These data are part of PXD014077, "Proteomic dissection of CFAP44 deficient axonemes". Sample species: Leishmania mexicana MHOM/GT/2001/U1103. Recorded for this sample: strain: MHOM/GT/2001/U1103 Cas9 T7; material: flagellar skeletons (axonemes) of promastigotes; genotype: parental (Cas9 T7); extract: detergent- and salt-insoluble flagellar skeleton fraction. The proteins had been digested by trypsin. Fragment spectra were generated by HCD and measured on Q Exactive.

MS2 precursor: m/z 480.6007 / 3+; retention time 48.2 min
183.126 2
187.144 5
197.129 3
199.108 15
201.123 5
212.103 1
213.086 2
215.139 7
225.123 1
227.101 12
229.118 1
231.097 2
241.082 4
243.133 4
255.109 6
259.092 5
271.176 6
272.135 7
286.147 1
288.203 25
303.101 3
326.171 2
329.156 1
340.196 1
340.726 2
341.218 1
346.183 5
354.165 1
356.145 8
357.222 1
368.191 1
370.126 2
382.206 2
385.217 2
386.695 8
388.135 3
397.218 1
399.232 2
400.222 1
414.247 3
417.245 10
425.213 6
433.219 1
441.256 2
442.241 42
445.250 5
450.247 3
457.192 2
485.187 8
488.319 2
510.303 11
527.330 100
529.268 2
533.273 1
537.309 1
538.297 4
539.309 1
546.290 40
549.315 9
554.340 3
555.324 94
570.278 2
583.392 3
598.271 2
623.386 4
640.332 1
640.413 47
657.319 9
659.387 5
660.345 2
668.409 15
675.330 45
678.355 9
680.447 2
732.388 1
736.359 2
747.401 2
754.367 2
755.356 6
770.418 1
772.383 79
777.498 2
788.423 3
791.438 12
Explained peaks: y2 +LR at 288.203, y3 +E at 417.245, y4 +E at 546.290, y5 +E at 675.330, y6 +P at 772.383, y6++ at 386.695, b2 +RD at 272.135, b3 +L at 385.217, b4 +G at 442.241, b5 +L at 555.324, b6 +I at 668.409, y2-NH3 at 271.176, y3-H2O at 399.232, y3-NH3 at 400.222, y5-H2O at 657.319, y6-H2O at 754.367, y6-NH3 at 755.356, b2-NH3 at 255.109, b3-NH3 at 368.191, b4-NH3 at 425.213, b5-H2O at 537.309, b5-NH3 at 538.297, a3 at 357.222, a4 at 414.247, a5 at 527.330, a6 at 640.413, internal PE-CO at 199.108, internal DL-CO at 201.123, internal EL-CO at 215.139, internal EL-H2O at 225.123, internal PE at 227.101, internal DL at 229.118, internal EE-CO at 231.097, internal EE-H2O at 241.082, internal EL at 243.133, internal EE at 259.092, internal PEE at 356.145, internal EEE-H2O at 370.126, internal EEE at 388.135, internal PEEE at 485.187, internal PEEEL at 598.271
Call: RDLGLIPEEELR (0.99)
PTMs: none | Elemental formula: C62H106N18O21 | Monoisotopic mass: 1438.7780 Da | Bond coverage: 9 of 11 | Taxon: Leishmania mexicana | Precursor neutral mass: 1438.780 Da
Apparently also in the isolation window: AVLEVFQR (2+), giving y3 at 450.247, y4 at 549.315, y5 at 678.355, y6 at 791.438